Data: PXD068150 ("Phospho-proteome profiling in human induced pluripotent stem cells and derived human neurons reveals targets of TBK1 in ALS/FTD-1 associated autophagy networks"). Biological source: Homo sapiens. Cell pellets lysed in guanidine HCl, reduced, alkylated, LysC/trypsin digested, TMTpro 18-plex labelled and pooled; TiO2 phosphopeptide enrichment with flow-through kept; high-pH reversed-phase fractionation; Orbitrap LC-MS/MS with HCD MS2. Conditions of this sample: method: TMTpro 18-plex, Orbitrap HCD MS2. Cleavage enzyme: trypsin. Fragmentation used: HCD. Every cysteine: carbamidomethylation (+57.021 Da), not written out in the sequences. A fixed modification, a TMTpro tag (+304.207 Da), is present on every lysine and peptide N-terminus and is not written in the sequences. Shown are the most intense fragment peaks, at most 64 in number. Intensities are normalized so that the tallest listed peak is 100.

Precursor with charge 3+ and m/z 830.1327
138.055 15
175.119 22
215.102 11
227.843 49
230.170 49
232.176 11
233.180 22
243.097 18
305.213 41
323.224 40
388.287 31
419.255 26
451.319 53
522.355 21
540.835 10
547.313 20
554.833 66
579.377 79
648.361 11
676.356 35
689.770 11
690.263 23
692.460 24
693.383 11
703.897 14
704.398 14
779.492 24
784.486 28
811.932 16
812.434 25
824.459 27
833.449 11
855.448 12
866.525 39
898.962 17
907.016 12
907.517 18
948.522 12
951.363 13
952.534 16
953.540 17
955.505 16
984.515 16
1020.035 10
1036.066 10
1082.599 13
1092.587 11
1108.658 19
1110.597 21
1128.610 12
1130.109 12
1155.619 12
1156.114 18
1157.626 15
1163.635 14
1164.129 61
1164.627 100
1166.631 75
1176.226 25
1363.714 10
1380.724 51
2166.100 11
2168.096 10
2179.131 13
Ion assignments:
* 451.319 = y1
* 522.355 = y2
* 579.377 = y3
* 692.460 = y4
* 779.492 = y5
* 866.525 = y6
* 1082.599 = y8
* 1380.724 = y11
* 907.016 = y12 2+
* 419.255 = b1
* 547.313 = b2
* 676.356 = b3
* 1108.658 = b4
* 554.833 = b4 2+
* 703.897 = b7 2+
* 811.932 = b9 2+
* 855.448 = b10 2+
* 898.962 = b11 2+
* 955.505 = b12 2+
* 648.361 = a3
* 824.459 = parent-NH3 3+
* 305.213 = whole tag
* 704.398 = b7 2+ 13C
* 812.434 = b9 2+ 13C
* 907.517 = y12 2+ 13C
Matches:
- NQEKPSNSESSLGAK, 99%
Mods: only the fixed ones | Monoisotopic mass: 2487.3751 Da | Precursor mass error: +0.5 ppm | Matched intensity: 44% | Bonds covered: 11 of 14 | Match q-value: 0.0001 | Species: Homo sapiens | Neutral mass: 2487.376 Da